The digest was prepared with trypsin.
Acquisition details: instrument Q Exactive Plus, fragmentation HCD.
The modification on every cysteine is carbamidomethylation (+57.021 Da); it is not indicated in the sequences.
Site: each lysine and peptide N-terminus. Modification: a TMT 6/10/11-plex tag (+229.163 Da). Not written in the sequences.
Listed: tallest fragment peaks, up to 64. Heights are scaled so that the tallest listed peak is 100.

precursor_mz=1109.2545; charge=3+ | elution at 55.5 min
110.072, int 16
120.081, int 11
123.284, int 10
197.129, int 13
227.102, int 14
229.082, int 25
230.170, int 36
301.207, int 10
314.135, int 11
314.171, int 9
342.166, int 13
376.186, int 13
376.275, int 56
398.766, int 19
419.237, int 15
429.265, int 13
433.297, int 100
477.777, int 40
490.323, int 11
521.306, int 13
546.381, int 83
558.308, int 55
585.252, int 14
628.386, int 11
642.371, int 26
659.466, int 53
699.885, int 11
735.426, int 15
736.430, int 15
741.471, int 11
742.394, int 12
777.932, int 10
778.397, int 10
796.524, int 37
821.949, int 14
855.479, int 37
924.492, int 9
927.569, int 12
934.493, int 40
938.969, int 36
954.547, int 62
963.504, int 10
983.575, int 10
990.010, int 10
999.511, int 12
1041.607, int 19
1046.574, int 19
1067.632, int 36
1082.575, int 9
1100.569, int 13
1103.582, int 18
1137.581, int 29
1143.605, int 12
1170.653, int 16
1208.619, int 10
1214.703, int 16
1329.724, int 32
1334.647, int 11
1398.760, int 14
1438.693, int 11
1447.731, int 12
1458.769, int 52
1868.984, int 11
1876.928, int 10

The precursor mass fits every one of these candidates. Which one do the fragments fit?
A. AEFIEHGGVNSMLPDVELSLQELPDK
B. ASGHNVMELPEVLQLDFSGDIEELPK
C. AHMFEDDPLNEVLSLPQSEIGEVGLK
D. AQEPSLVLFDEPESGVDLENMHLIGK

The answer is D, AQEPSLVLFDEPESGVDLENMHLIGK. Match counts for b and y ions: 3 for A, 3 for B, 3 for C and 25 for D.

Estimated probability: 99%
Ion assignments:
433.30 → y2+
546.38 → y3+
954.55 → b7+
376.28 → y1+
558.31 → b3+
659.47 → y4+
1458.77 → b11+
934.49 → y15++
796.52 → y5+
855.48 → b6+
230.17 → intact tag
1067.63 → b8+
1329.72 → b10+
642.37 → y9++
398.77 → y5++
1041.61 → y7+
1103.58 → p-NH3+++
1214.70 → b9+
110.07 → imm H
1170.65 → y8+
1398.76 → y10+
227.10 → EP internal
585.25 → PESGVD internal
429.27 → b2+
521.31 → y7++
376.19 → LFD internal
927.57 → y6+
742.39 → b5+
120.08 → imm F
314.14 → EPS internal
699.89 → y10++
777.93 → y12++
990.01 → y16-H2O++
301.21 → b1+